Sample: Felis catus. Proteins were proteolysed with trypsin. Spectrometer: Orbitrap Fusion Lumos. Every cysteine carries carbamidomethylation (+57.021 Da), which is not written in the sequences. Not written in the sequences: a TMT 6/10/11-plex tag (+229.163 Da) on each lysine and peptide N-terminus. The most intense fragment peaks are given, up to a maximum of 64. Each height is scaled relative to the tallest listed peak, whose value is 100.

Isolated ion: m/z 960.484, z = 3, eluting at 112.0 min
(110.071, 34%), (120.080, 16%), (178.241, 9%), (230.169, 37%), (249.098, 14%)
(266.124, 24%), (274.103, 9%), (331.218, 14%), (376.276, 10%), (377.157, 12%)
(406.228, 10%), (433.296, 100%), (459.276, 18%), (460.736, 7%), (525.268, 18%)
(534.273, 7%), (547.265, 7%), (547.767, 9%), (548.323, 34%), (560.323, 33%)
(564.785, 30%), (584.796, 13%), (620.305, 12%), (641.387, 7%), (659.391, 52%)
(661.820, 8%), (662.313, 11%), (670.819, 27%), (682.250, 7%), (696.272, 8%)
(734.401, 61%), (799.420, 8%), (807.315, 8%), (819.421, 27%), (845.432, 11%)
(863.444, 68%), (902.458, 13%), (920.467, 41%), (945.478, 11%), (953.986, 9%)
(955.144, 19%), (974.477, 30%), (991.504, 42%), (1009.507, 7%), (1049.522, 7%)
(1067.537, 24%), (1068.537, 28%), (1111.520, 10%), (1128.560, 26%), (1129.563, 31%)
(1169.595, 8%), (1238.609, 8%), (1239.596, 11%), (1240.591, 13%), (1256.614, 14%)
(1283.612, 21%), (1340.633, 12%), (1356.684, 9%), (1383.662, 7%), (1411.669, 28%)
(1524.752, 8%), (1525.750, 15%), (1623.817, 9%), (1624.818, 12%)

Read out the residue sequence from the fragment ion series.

The precursor sits at m/z 960.484 with charge 3+, so the neutral mass is 2878.430 Da.

y series read C-terminus first; origin at water plus a proton (19.018):
y1 376.276: +357.258 = K(+229.16)
y2 433.296: +57.020 = G
y3 548.323: +115.027 = D
y4 734.401: +186.078 = W
y5 863.444: +129.043 = E
y6 991.504: +128.060 = Q
y7 1128.560: +137.056 = H
y8 1256.614: +128.054 = Q
The gap from the last y ion to the whole peptide (MH+) is 1622.82, which corresponds to an unresolved gap

b series, reading in from the N-terminus, initial value a proton (1.007):
b1 331.218: +330.211 = T with the terminal +229.16
b2 459.276: +128.058 = Q
b3 560.323: +101.047 = T
b4 659.391: +99.068 = V
b5 819.421: +160.030 = C(+57.02)
b6 920.467: +101.046 = T
b7 1067.537: +147.070 = F
b9 1283.612: +216.075 = possibly D + T, or E + S
b10 1340.633: +57.021 = G
b11 1411.669: +71.036 = A
b12 1524.752: +113.083 = L/I
b13 1623.817: +99.065 = V

The steps fix TQTVCTF<216.075>GALVQHQEWDGK, where a mass stands for residues that they leave open. L is written for L/I.

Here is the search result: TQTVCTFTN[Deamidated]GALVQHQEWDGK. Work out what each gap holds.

- TN[Deamidated]: calculated 216.075, observed 216.075
The whole peptide comes to 2878.433 Da, against 2878.430 measured.

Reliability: very strong, 98%
Fragment ions: y2 at 433.296, y5 at 863.444, y4 at 734.401, b4 at 659.391, y6 at 991.504, b6 at 920.467, tag ion at 230.169, y3 at 548.323, H immonium at 110.071, b3 at 560.323, y7 13C at 1129.563, y6-NH3 at 974.477, y7++ at 564.785, b7 13C at 1068.537, b11 at 1411.669, b5 at 819.421, y7 at 1128.560, b7 at 1067.537, internal QH at 266.124, b9 at 1283.612, b2 at 459.276, F immonium at 120.080, y8 at 1256.614, b1 at 331.218, y8-NH3 13C at 1240.591, b6-H2O at 902.458, b10 at 1340.633, y8-NH3++ at 620.305, b13 13C at 1624.818, y8-NH3 at 1239.596, y5-H2O at 845.432, y1 at 376.276, internal TN[Deamidated]G at 274.103, b13 at 1623.817, y8-H2O at 1238.609, b12 at 1524.752, b4-H2O at 641.387, b7-H2O at 1049.522